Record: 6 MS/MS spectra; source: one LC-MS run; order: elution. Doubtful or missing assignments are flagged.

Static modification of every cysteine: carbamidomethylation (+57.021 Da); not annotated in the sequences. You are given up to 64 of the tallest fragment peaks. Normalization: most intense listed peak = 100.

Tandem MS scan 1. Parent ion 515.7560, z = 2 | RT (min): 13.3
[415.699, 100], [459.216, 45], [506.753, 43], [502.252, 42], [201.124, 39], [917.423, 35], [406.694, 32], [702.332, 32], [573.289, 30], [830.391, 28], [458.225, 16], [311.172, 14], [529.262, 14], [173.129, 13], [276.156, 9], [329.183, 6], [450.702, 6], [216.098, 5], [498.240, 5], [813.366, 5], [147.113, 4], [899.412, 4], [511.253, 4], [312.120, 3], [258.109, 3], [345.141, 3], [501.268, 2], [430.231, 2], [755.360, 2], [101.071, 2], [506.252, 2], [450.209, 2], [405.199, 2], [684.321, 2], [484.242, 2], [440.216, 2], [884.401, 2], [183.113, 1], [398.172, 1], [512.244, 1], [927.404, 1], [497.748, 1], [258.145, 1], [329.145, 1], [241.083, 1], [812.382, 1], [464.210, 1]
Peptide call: ISQEAPEEK 99%
Peak annotations:
101.071	Q immonium
147.113	y1
173.129	a2
183.113	b2-H2O
201.124	b2
216.098	SQ internal
258.109	QE internal
258.145	y2-H2O
276.156	y2
311.172	b3-H2O
329.145	QEA internal
329.183	b3
345.141	SQE internal
405.199	y3
406.694	y7-H2O++
415.699	y7++
430.231	a4
440.216	b4-H2O
450.209	y8-H2O++
450.702	y8-NH3++
458.225	b4
459.216	y8++
484.242	y4-H2O
501.268	a5
502.252	y4
506.753	prec-H2O++
511.253	b5-H2O
529.262	b5
573.289	y5
684.321	y6-H2O
702.332	y6
755.360	b7
812.382	y7-H2O
813.366	y7-NH3
830.391	y7
884.401	b8
899.412	y8-H2O
917.423	y8

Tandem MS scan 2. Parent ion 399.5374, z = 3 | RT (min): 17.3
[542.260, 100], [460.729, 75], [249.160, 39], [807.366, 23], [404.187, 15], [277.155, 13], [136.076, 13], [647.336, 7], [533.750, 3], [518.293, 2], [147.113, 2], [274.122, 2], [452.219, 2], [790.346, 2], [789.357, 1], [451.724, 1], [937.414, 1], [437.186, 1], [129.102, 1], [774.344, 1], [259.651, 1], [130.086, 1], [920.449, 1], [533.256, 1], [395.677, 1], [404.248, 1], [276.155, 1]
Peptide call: IYICENKEK 99%
Peak annotations:
129.102	y1-H2O
130.086	y1-NH3
136.076	Y immonium
147.113	y1
249.160	a2
259.651	y4++
274.122	IC internal
276.155	y2
277.155	b2
395.677	y6-NH3++
404.187	y6++
404.248	y3
437.186	YIC internal
451.724	y7-H2O++
452.219	b7-H2O++
460.729	y7++
518.293	y4
533.256	y8-H2O++
533.750	y8-NH3++
542.260	y8++
647.336	y5
789.357	y6-H2O
790.346	y6-NH3
807.366	y6
920.449	y7

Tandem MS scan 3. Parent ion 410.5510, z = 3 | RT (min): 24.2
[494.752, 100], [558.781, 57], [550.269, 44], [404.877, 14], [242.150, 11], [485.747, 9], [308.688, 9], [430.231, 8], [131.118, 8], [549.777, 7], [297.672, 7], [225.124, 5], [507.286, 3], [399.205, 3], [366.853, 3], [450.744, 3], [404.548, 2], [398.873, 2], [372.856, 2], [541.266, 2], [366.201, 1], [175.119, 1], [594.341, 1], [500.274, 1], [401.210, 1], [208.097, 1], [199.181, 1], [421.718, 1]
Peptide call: LQEQDVWRR 99%
Peak annotations:
175.119	y1
225.124	b2-NH3
242.150	b2
308.688	y4++
366.201	y5++
372.856	y8+++
404.548	prec-H2O+++
404.877	prec-NH3+++
421.718	y6-NH3++
430.231	y6++
485.747	y7-H2O++
494.752	y7++
500.274	y3-NH3
549.777	y8-H2O++
550.269	y8-NH3++
558.781	y8++

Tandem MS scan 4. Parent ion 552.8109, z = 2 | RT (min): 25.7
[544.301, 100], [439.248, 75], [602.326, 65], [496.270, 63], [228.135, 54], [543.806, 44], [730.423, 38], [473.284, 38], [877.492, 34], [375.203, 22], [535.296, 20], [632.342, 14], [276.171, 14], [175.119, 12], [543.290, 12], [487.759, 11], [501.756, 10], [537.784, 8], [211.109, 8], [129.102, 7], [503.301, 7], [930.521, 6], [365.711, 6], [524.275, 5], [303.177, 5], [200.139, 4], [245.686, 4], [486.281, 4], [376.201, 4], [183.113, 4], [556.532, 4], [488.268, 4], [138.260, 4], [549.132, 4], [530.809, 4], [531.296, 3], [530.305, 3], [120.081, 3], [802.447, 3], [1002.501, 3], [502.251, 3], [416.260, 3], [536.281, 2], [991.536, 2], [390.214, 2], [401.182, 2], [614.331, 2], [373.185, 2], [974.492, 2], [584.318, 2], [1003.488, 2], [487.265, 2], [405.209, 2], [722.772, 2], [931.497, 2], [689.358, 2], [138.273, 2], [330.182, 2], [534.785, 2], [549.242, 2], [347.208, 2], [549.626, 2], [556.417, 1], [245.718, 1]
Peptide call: LNFKEGLQR 99%
Peak annotations:
120.081	F immonium
175.119	y1
200.139	a2
211.109	b2-NH3
228.135	b2
276.171	FK internal
303.177	y2
347.208	a3
365.711	y6++
375.203	b3
390.214	NFK internal
416.260	y3
439.248	y7++
473.284	y4
487.265	y8-H2O++
487.759	y8-NH3++
496.270	y8++
503.301	b4
543.806	prec-H2O++
544.301	prec-NH3++
584.318	y5-H2O
602.326	y5
614.331	b5-H2O
632.342	b5
689.358	b6
730.423	y6
802.447	b7
877.492	y7
991.536	y8

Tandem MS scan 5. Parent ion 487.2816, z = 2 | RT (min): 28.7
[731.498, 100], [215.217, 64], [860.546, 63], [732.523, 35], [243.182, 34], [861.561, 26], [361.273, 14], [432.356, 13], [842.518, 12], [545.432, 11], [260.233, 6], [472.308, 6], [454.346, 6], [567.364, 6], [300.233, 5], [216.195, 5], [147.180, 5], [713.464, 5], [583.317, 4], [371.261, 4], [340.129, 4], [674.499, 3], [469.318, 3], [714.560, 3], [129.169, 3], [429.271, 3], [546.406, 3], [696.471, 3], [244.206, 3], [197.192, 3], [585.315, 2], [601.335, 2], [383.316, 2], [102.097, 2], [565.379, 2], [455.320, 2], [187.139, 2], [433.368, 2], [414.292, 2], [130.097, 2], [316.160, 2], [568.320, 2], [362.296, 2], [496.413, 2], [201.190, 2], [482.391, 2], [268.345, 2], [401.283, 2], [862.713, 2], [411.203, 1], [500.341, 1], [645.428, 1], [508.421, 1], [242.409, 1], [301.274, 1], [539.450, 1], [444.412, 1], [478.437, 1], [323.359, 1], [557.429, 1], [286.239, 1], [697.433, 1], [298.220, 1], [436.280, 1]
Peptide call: IEGEIATLK 60% or another sequence or form 40%
Peak annotations: -

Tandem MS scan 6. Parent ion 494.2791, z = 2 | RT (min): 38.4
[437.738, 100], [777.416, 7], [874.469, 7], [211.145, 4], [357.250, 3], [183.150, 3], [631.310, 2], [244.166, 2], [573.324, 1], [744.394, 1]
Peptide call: IPGFTDLPK 99%
Peak annotations:
183.150	a2
211.145	b2
244.166	y2
357.250	y3
437.738	y8++
573.324	y5
631.310	b6
744.394	b7
777.416	y7
874.469	y8

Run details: Recorded for this sample: run type: standard. Fragmentation mode: HCD. Origin: chemical peptide synthesis.